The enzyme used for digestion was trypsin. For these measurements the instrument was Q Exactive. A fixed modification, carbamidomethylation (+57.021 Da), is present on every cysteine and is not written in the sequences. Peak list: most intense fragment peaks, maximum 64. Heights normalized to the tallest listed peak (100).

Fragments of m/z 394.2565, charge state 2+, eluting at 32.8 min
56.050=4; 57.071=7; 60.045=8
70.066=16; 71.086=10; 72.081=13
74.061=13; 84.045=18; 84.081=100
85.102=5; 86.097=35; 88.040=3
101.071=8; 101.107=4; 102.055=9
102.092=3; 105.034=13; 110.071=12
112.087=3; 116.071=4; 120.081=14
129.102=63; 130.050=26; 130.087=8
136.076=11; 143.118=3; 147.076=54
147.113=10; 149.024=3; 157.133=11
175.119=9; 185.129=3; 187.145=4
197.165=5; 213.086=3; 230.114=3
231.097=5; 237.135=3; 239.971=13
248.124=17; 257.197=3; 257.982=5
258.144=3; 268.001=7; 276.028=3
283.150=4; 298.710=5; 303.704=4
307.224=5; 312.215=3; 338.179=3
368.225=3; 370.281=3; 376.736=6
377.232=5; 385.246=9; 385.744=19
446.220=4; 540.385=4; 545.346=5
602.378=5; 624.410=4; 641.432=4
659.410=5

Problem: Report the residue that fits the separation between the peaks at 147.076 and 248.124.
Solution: The separation is 101.048, consistent with threonine (T) at residue mass 101.048.

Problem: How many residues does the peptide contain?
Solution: Its length is 7 residues.

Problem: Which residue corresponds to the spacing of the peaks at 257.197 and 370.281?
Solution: The gap comes to 113.084. The residue that fits is leucine or isoleucine (L/I), residue mass 113.084.

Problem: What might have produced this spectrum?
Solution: KKLGLTQ - 0.98

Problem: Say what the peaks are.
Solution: 74.061 = immonium T, 84.045 = immonium Q-NH3, 84.081 = immonium K-NH3, 86.097 = immonium L/I, 101.071 = immonium Q, 101.107 = a1, 130.050 = y1-NH3, 147.076 = y1, 230.114 = y2-H2O, 231.097 = y2-NH3, 248.124 = y2, 257.197 = b2, 312.215 = b6-H2O^2+, 370.281 = b3, 385.246 = precursor-H2O^2+, 385.744 = precursor-NH3^2+, 540.385 = b5, 624.410 = b6-NH3, 641.432 = b6, 659.410 = y6

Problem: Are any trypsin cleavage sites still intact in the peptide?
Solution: 2 left uncut: after K1 and K2.

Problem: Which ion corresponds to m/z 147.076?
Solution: That's y1 at m/z 147.076, in other words the last residue (Q), charge 1+.

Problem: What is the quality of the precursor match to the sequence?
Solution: m/z calculated: 394.2554. Resulting error: +2.7 ppm.